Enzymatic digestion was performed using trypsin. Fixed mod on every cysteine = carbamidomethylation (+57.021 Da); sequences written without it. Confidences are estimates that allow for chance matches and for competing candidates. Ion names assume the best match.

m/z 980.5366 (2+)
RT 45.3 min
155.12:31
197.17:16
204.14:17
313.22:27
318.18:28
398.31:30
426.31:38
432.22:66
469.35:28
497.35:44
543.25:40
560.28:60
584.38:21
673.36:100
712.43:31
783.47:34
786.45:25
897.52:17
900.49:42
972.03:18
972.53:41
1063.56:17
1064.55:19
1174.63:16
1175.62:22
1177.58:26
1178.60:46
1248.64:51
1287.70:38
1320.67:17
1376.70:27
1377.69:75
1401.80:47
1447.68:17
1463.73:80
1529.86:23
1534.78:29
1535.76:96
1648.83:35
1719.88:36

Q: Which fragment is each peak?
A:
| m/z | ion |
|---|---|
| 204.14 | y2 +GK |
| 318.18 | y3 +N |
| 432.22 | y4 +N |
| 560.28 | y5 +Q |
| 673.36 | y6 +L |
| 786.45 | y7 +I |
| 900.49 | y8 +N |
| 1063.56 | y9 +Y |
| 1177.58 | y10 +N |
| 1248.64 | y11 +A |
| 1376.70 | y13 +GA |
| 1463.73 | y14 +S |
| 1534.78 | y15 +A |
| 313.22 | b3 +KLA |
| 426.31 | b4 +L |
| 497.35 | b5 +A |
| 584.38 | b6 +S |
| 712.43 | b8 +GA |
| 783.47 | b9 +A |
| 897.52 | b10 +N |
| 1174.63 | b12 +YN |
| 1287.70 | b13 +I |
| 543.25 | y5-NH3 |
| 398.31 | a4 |
| 469.35 | a5 |
| 972.03 | prec-NH3++ |

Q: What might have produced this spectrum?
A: KLALASGAANYNILQNNGK
Reliability: 0.99

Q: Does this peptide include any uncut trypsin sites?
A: Yes; the enzyme missed 1, after K1.

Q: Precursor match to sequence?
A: theoretical_mz=980.5342; error=+2.5 ppm.